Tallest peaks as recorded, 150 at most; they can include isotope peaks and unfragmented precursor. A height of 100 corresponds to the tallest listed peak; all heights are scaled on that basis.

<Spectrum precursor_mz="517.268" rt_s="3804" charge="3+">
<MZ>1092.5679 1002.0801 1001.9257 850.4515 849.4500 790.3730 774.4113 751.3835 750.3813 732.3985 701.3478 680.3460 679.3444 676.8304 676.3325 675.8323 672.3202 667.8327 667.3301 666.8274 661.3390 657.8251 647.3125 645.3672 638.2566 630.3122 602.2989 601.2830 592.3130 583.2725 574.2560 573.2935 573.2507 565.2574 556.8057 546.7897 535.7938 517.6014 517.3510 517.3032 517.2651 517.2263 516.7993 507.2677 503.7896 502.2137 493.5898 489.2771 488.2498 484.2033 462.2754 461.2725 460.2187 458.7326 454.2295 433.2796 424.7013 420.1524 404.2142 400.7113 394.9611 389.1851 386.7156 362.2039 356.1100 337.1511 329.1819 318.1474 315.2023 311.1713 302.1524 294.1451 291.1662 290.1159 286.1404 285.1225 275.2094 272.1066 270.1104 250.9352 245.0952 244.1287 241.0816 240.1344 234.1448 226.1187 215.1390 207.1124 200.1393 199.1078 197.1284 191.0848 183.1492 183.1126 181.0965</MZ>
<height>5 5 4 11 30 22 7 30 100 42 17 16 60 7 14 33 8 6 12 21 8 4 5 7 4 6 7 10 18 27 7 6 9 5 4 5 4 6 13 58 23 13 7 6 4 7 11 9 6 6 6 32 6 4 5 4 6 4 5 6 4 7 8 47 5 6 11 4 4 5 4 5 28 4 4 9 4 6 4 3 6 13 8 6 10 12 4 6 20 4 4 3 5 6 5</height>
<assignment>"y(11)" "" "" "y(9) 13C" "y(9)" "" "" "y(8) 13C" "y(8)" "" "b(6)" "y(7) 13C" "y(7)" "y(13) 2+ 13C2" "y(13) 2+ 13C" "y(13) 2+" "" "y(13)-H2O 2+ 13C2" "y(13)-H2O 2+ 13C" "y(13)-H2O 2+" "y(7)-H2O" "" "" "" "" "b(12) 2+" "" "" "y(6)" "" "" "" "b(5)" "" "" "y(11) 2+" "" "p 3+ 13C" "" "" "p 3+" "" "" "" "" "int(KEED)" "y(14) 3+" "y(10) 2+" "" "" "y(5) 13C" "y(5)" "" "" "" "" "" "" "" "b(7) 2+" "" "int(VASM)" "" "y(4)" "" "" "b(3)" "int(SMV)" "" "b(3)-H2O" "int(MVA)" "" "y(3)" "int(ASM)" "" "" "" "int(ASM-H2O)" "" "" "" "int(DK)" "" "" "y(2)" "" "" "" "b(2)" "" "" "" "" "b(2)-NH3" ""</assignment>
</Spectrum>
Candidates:
- AKEEDKVASMVAGSK [very high, 99%]
Mods: none; Chemical formula: C64H112N18O24S; Monoisotopic mass: 1548.7818 Da; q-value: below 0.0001; From protein: Vitamin B12-dependent ribonucleotide reductase (CT0578, Q8KEV4); Precursor neutral mass: 1548.782 Da; Residues the ladder does not order: S14-K15

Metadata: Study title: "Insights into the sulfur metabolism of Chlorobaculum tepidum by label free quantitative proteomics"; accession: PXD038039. Species sampled: Chlorobaculum tepidum TLS. Lysis in S-TRAP buffer, TCEP/IAA, S-TRAP digestion, C18 desalting; nanoLC (C18, 45 min gradient for globules, 180 min for cells) on Orbitrap Fusion Lumos, DDA, HCD. Sample conditions: material: whole cell lysate; time: 20 hours post incubation. The digesting enzyme was trypsin. The technique used to fragment the peptides was HCD.